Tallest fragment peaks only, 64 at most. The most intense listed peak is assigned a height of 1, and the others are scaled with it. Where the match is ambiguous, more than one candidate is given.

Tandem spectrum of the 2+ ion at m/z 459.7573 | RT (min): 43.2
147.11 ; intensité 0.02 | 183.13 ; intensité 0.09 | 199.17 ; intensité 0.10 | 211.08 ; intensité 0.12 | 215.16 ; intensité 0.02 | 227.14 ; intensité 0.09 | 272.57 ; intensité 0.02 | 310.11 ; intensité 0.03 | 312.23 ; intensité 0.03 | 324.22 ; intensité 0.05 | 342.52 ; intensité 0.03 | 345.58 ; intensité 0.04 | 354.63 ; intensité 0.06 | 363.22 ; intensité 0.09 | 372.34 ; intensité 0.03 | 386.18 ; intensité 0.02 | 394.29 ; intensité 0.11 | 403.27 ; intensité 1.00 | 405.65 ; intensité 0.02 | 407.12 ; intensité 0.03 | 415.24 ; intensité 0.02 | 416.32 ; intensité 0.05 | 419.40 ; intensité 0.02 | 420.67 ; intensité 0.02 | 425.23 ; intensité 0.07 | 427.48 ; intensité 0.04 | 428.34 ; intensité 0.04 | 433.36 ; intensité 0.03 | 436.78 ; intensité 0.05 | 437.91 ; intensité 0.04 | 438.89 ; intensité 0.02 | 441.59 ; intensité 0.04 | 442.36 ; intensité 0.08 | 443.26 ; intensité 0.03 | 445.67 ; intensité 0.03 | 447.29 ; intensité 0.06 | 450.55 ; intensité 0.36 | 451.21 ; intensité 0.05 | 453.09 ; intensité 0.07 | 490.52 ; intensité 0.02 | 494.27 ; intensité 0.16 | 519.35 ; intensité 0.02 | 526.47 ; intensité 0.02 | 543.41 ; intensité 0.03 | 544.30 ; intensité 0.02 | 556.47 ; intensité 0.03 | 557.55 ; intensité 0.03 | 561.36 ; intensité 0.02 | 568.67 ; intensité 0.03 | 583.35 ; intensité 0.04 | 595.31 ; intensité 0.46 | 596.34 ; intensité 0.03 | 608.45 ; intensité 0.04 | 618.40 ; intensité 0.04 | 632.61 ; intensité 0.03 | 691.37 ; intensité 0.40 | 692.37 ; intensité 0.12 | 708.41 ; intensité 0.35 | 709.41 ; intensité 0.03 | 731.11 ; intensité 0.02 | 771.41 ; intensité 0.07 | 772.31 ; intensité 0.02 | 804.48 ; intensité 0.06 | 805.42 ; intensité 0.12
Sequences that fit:
- LPITMTSR (confident, 99%)
Modified residues: none | Precursor mass error: -0.4 ppm | Bond coverage: 5 of 7 | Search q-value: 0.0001 | From protein: Uncharacterized protein (NWMN_1663, A0A0H3K928) | Location: 216-223 | Protein's organism: Staphylococcus aureus
Peak assignments: 183.13 a2; 211.08 b2; 324.22 b3; 363.22 y3; 394.29 y7-H2O++; 403.27 y7++; 425.23 b4; 450.55 prec-H2O++; 494.27 y4; 556.47 b5; 595.31 y5; 596.34 y5 M+1; 691.37 y6-NH3; 692.37 y6-NH3 M+1; 708.41 y6; 709.41 y6 M+1; 805.42 y7

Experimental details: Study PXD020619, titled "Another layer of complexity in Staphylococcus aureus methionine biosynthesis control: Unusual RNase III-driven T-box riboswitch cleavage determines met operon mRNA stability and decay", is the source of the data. Taxon: Staphylococcus aureus subsp. aureus str. Newman. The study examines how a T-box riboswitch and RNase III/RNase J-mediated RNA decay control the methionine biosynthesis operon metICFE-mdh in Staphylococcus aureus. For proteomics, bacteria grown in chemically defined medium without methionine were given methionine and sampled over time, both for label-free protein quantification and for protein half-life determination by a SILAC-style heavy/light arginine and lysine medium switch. Recorded for this sample: strain: Newman; material: cells; medium: chemically defined medium without methionine; treatment: methionine addition after methionine deprivation; dose: 10 mM methionine; time: 240 min after methionine addition; method: Orbitrap Elite, label-free. Protein digestion was performed with trypsin. Peptides were fragmented with CID. Fragment masses are of low resolution, good to about 0.5 m/z.